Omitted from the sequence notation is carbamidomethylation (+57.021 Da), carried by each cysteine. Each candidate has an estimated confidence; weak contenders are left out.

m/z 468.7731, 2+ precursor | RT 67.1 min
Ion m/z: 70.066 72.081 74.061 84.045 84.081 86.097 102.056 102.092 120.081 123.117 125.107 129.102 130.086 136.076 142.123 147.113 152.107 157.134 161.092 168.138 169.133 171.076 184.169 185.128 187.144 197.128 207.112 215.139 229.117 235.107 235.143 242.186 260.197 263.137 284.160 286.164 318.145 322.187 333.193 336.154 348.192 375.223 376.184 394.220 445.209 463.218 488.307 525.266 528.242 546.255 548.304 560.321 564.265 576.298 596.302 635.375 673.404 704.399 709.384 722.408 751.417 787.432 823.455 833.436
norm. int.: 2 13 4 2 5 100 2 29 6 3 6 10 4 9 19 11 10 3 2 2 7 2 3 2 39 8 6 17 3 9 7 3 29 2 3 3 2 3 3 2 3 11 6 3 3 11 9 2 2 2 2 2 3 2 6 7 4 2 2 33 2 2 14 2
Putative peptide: LTSFLDLK
Conf.: firm
Other possibilities: -
Mods: none
Mass error: -1.2 ppm
Neutral mass: 935.532 Da
Interpreted peaks:
147.11	y1
260.20	y2
375.22	y3
488.31	y4
635.38	y5
722.41	y6
823.46	y7
215.14	b2
129.10	y1-H2O
130.09	y1-NH3
242.19	y2-H2O
704.40	y6-H2O
197.13	b2-H2O
284.16	b3-H2O
187.14	a2
207.11	int. SF-CO
229.12	int. LD
235.11	int. SF
318.15	int. TSF-H2O
336.15	int. TSF
348.19	int. SFL
376.18	int. FLD
463.22	int. SFLD
74.06	Imm-T
84.08	Imm-K-NH3
86.10	Imm-L/I
120.08	Imm-F

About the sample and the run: The sample was prepared from Segatella baroniae B14. Prevotella bryantii B14 was grown anaerobically with or without monensin (ethanol vehicle control) and sampled over 72 h for label-free proteomics. The design compares monensin-treated and control cultures across time points, with triplicate cultures. Protein extraction, SDS-PAGE, in-gel tryptic digest, STAGE tips; nano-LC (C18, 110 min gradient) on Q Exactive HF-X, label-free quantification with MaxQuant. Sample details: strain: B14; material: cells; medium: M2-B. Cleaved with trypsin. The technique used to fragment the peptides was HCD.